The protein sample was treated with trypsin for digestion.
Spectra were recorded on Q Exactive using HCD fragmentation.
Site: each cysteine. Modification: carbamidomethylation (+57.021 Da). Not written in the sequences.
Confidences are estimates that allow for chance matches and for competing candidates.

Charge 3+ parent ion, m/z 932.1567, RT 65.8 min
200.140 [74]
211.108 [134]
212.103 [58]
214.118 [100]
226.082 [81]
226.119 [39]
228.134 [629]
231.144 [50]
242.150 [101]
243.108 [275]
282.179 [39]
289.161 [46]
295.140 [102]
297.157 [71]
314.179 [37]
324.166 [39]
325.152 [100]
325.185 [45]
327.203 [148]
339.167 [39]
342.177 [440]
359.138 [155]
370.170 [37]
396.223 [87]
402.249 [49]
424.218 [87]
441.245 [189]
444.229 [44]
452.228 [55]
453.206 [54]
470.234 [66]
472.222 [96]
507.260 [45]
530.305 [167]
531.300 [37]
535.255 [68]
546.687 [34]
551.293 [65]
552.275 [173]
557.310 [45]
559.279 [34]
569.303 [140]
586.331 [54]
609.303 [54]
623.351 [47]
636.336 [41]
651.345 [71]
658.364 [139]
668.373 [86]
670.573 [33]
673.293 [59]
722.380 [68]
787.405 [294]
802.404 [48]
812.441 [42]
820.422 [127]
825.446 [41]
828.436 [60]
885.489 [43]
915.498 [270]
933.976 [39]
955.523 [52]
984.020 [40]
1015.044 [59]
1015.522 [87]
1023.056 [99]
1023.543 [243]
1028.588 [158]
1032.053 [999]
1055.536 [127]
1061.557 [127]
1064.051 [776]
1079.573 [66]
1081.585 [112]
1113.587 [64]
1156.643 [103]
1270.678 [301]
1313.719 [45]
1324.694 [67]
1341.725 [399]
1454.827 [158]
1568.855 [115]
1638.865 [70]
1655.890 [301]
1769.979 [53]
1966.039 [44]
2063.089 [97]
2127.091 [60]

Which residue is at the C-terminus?
Arginine (R).

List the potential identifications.
- VQVNQVPGGM(+15.99)ISNLANQLKEQGALNR, probability 99%

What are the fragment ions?
1032.053 → y20-CH4SO++
1064.051 → y20++
228.134 → b2
342.177 → internal QVN
1341.725 → y12
1655.890 → y15
1270.678 → y11
787.405 → y7
243.108 → internal NQ
915.498 → y8
441.245 → b4
552.275 → b5-NH3
530.305 → y5
1454.827 → y13
1028.588 → y9
359.138 → internal PGGM(+15.99)
327.203 → b3
569.303 → b5
658.364 → y6
211.108 → b2-NH3
1055.536 → y20-NH3++
1568.855 → y14
1081.585 → y21-CH4SO++
1156.643 → y10
242.150 → internal QL
214.118 → internal VN
2063.089 → y20-CH4SO
472.222 → internal PGGM(+15.99)I
1015.522 → y19++
424.218 → b4-NH3
668.373 → b6
200.140 → a2
651.345 → b6-NH3
1638.865 → y15-NH3
1324.694 → y12-NH3
470.234 → internal QVNQ
551.293 → b5-H2O
1113.587 → y21++
828.436 → y15++
2127.091 → y20
212.103 → internal PGG
402.249 → y3
289.161 → y2
325.185 → internal QVP
1966.039 → y19-CH4SO

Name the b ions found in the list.
b2, b3, b4, b5 and b6.

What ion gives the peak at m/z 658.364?
m/z 658.364 is labelled y6, which refers to the last 6 residues (QGALNR), charge 1+.